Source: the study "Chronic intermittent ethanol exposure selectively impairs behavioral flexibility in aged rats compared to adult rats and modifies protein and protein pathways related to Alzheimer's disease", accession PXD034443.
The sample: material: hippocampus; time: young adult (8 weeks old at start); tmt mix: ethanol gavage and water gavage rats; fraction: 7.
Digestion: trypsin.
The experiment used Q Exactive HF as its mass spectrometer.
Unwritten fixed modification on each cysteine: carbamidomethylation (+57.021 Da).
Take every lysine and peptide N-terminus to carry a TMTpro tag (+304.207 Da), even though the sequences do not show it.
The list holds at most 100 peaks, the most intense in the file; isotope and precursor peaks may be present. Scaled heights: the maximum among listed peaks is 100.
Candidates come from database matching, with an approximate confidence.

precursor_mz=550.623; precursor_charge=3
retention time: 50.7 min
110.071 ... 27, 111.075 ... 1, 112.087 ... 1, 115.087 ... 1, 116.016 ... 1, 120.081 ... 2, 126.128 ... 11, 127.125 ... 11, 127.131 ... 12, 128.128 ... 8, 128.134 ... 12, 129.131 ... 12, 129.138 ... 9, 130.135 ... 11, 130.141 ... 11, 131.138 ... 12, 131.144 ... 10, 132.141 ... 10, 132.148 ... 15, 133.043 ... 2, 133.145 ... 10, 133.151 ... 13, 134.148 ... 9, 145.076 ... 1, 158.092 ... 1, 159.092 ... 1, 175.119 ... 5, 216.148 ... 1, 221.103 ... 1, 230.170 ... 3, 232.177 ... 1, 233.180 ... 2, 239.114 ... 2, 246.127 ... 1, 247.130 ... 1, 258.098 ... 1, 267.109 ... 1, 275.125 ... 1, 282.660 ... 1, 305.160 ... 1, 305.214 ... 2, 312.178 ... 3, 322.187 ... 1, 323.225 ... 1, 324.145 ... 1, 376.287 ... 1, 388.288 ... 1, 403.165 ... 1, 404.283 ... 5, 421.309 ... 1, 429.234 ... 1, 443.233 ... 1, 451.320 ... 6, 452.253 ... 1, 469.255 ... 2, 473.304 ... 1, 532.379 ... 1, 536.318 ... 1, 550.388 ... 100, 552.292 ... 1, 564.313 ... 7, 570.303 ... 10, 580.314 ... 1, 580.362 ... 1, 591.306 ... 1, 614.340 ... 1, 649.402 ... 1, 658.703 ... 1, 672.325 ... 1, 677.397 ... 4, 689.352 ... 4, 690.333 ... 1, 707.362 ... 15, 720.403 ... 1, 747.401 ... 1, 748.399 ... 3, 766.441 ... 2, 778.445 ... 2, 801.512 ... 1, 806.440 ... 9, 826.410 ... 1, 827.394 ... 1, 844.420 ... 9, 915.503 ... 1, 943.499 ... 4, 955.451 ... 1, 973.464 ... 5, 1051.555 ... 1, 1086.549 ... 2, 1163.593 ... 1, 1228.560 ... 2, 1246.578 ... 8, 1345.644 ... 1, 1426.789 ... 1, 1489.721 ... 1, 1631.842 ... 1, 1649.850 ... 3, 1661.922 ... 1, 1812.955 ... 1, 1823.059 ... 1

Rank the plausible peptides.
* VCIEHHTFFR (confidence 99%)

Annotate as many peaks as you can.
imm. H at 110.07 | imm. H iso1 at 111.08 | imm. R-NH3 at 112.09 | imm. F at 120.08 | reporter at 126.13 | reporter at 127.13 | reporter at 127.13 | reporter at 128.13 | reporter at 128.13 | reporter at 129.13 | reporter at 129.14 | reporter at 130.14 | reporter at 130.14 | reporter at 131.14 | reporter at 131.14 | reporter at 132.14 | reporter at 132.15 | imm. C(cam) at 133.04 | reporter at 133.15 | reporter at 133.15 | reporter at 134.15 | y1-NH3 at 158.09 | y1 at 175.12 | internal HT-H2O at 221.10 | internal HT at 239.11 | internal HH-CO at 247.13 | internal EH at 267.11 | internal HH at 275.13 | y2-NH3 at 305.16 | cleaved tag at 305.21 | y2 at 322.19 | a1 at 376.29 | internal CIE at 403.17 | b1 at 404.28 | y3 at 469.26 | a2 at 536.32 | y4-H2O at 552.29 | b2 at 564.31 | y4 at 570.30 | b7^2 at 591.31 | a3 at 649.40 | b3 at 677.40 | y5-H2O at 689.35 | y5-NH3 at 690.33 | y5 at 707.36 | a4 at 778.45 | b4 at 806.44 | y6-H2O at 826.41 | y6-NH3 at 827.39 | y6 at 844.42 | a5 at 915.50 | b5 at 943.50 | y7-H2O at 955.45 | y7 at 973.46 | y8 at 1086.55 | b7-H2O at 1163.59 | y9-H2O at 1228.56 | y9 at 1246.58 | precursor at 1649.85

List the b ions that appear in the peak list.
b1, b2, b3, b4, b5 and b7.

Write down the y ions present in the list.
y1, y2, y3, y4, y5, y6, y7, y8 and y9.

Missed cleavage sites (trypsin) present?
Zero missed sites.

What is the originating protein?
Band 4.1-like protein 1 (Epb41l1, Q9WTP0), residues 366 to 375.